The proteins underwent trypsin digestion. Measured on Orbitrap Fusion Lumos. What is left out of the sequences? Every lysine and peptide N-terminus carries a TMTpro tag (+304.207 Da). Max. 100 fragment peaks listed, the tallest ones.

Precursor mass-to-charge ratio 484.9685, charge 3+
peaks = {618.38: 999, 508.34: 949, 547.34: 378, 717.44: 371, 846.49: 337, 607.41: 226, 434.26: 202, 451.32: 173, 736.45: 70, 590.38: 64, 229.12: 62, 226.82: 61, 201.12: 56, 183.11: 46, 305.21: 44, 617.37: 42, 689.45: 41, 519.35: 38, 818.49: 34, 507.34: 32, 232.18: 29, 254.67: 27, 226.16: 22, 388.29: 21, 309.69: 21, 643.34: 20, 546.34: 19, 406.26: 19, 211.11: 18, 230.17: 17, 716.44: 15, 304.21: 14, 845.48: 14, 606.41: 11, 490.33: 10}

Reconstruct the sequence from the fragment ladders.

The neutral mass of the precursor (m/z 484.9685, 3+) is 1451.884 Da.

y ladder (C-terminus first), start = water + proton (19.018):
y1 451.32: +432.30 = K(+304.21)
y2 508.34: +57.02 = G
y3 607.41: +99.07 = V
y4 736.45: +129.04 = E
Going from the last y ion to the whole peptide (MH+): 716.44 = a stretch that the mass alone does not identify

b series from the N-terminal end, starting value H+ (1.007):
b1 434.26: +433.25 = E with the terminal +304.21
b2 547.34: +113.08 = L/I
b3 618.38: +71.04 = A
b4 717.44: +99.06 = V
b5 846.49: +129.05 = E
Subtracting water and the last b ion from MH+: 588.39 = possibly K(+304.21) + R

We match the spectrum to ELAVEVGK, calculated mass 1451.884 Da. Caveat: nothing in these steps tells L from I.

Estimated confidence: confident, 99%
What each peak is:
ion	m/z
internal VE-CO	201.12
internal VE-H2O	211.11
y1++	226.16
internal VE	229.12
y2++	254.67
y3++	304.21
tag ion	305.21
a1	406.26
b1	434.26
y1	451.32
y2-H2O	490.33
y2	508.34
a2	519.35
b2	547.34
a3	590.38
y3	607.41
b3	618.38
a4	689.45
b4	717.44
y4	736.45
y5-NH3	818.49
b5	846.49